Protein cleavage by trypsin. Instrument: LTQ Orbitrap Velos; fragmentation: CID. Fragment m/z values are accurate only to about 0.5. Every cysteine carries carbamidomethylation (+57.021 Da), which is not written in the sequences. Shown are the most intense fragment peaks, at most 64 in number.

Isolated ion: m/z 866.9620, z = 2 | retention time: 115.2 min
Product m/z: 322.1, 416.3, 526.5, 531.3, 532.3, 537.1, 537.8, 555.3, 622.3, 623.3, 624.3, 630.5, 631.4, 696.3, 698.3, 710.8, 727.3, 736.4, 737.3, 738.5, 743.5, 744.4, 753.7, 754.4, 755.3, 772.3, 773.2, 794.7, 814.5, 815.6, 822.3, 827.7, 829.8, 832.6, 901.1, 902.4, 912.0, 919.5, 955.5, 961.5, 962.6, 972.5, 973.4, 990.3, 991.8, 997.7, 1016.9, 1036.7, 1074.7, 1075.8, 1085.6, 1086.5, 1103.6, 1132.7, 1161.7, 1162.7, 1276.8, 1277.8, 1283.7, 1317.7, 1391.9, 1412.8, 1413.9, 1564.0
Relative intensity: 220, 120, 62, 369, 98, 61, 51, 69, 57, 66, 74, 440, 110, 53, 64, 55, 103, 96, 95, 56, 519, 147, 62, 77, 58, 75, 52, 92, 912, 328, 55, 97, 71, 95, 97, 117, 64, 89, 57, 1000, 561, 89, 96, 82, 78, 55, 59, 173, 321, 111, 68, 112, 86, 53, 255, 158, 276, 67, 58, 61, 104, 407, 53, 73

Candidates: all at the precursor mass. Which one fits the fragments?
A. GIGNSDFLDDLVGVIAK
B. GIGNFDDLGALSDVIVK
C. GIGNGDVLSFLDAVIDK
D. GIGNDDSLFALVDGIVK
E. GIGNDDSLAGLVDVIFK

D, which is GIGNDDSLFALVDGIVK.

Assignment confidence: 99%
Marked peaks: 416.3 y4 | 531.3 y5 | 630.5 y6 | 743.5 y7 | 814.5 y8 | 961.5 y9 | 1074.7 y10 | 1161.7 y11 | 1276.8 y12 | 1391.9 y13 | 696.3 y13^2+ | 753.7 y14^2+ | 772.3 b8 | 919.5 b9 | 990.3 b10 | 1103.6 b11 | 1317.7 b13 | 555.3 b6-NH3 | 754.4 b8-H2O | 902.4 b9-NH3 | 972.5 b10-H2O | 973.4 b10-NH3 | 1085.6 b11-H2O | 1086.5 b11-NH3 | 532.3 y5 isotope | 631.4 y6 isotope | 744.4 y7 isotope | 815.6 y8 isotope | 962.6 y9 isotope | 1075.8 y10 isotope | 1162.7 y11 isotope | 1277.8 y12 isotope